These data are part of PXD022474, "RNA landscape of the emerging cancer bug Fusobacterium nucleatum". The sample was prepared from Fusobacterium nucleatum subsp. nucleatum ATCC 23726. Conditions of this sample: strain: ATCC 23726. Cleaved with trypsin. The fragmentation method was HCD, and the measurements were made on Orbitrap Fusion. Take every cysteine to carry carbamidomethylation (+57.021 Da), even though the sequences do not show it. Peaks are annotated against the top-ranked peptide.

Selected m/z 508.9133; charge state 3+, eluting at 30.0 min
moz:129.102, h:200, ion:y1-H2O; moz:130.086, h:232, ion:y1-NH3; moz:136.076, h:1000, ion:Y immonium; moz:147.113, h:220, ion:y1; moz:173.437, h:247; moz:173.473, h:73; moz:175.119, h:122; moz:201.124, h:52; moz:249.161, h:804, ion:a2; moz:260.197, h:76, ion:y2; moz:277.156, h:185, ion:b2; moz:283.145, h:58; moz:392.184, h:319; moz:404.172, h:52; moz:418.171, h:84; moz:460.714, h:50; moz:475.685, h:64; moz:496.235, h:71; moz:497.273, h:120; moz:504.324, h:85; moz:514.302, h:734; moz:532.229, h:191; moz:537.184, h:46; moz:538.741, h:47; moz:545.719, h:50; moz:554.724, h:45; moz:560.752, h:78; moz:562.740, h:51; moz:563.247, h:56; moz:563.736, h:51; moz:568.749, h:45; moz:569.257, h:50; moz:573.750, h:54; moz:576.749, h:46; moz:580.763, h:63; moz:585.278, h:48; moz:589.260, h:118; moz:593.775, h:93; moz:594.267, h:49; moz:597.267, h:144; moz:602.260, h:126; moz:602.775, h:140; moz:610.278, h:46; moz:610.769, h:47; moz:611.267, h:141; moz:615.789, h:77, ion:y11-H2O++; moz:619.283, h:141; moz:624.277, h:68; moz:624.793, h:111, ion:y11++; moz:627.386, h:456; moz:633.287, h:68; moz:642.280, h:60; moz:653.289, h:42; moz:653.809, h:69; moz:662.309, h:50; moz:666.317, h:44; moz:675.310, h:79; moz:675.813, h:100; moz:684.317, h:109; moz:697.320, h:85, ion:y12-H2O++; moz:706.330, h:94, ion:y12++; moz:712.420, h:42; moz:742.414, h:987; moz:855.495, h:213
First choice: IYFTGTNLDTTIK, carrying a calcium ion in place of two protons (+37.947 Da) at an undetermined site
Chance of being right: 0.40
Other candidates: none in contention